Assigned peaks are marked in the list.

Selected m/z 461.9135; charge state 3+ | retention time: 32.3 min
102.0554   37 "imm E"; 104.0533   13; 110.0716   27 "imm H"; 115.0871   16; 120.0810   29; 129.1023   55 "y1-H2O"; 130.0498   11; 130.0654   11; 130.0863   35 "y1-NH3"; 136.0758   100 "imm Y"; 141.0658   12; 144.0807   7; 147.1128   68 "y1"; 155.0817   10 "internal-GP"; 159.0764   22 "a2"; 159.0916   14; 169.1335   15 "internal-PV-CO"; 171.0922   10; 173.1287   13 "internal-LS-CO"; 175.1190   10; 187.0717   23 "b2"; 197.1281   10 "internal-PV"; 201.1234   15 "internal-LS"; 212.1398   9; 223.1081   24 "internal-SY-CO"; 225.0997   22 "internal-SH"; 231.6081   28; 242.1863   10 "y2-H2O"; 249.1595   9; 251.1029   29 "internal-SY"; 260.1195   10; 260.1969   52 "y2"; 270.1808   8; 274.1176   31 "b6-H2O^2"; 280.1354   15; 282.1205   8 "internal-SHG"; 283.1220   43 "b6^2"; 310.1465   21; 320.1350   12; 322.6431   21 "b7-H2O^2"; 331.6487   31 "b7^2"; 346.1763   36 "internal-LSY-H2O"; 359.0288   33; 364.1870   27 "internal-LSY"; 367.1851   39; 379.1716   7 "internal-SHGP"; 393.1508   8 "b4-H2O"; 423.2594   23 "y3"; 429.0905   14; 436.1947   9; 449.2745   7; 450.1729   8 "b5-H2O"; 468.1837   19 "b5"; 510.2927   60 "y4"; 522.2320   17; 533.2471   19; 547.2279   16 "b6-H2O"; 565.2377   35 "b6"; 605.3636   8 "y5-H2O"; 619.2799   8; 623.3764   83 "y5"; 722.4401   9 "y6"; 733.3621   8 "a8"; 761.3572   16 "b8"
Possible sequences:
  GESHGPPVLSYLK - almost certain
Molecular formula: C63H98N16O19 | Calculated mass: 1382.7194 Da | Intensity explained: 73% | Cleavages seen: 9 of 12 | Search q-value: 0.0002 | Protein's organism: Salmo salar | Order not fixed by the main ion series: G1-E2, S3-G5

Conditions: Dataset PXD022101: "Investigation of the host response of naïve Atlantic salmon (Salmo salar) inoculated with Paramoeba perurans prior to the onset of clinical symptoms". The sample comes from Salmo salar. Sample conditions: material: blood serum. Digestion enzyme: trypsin. Instrument = Q Exactive; fragmentation = HCD.